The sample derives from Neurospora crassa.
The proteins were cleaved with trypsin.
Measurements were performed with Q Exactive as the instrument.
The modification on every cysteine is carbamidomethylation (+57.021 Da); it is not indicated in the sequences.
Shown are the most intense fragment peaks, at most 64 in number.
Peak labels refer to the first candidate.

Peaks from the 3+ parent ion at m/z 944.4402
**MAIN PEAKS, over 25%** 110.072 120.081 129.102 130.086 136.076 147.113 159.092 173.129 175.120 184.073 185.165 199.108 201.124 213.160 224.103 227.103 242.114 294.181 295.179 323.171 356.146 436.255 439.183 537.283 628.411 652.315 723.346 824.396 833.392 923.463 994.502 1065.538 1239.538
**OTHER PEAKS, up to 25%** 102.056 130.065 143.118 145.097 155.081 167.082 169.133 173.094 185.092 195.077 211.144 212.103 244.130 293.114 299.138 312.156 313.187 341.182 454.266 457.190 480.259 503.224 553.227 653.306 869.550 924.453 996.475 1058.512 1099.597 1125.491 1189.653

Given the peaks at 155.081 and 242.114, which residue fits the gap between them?
A gap of 87.033 fits serine (S), residue mass 87.032.

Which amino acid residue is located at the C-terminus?
K, lysine.

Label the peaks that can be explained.
147.113 -> y1, 294.181 -> y2, 480.259 -> y3, 537.283 -> y4, 652.315 -> y5, 723.346 -> y6, 824.396 -> y7, 923.463 -> y8, 994.502 -> y9, 1065.538 -> y10, 155.081 -> b2, 242.114 -> b3, 341.182 -> b4, 454.266 -> b5, 996.475 -> b9, 129.102 -> y1-H2O, 130.086 -> y1-NH3, 224.103 -> b3-H2O, 323.171 -> b4-H2O, 436.255 -> b5-H2O, 313.187 -> a4, 145.097 -> int TA-CO, 167.082 -> int PS-H2O, 173.094 -> int TA, 173.129 -> int LS-CO, 185.092 -> int PS, 185.165 -> int VL-CO, 199.108 -> int PE-CO, 201.124 -> int LS, 212.103 -> int NP, 213.160 -> int VL, 227.103 -> int PE, 244.130 -> int TAA, 293.114 -> int EY, 356.146 -> int PEE, 457.190 -> int PEET, 102.056 -> immonium E, 120.081 -> immonium F, 136.076 -> immonium Y, 159.092 -> immonium W

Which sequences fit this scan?
GPSVLSEYYENPEETAAAVTADGWFK
Assignment confidence: 99%

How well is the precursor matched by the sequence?
The calculated m/z comes out at 944.4397, for an error of +0.5 ppm.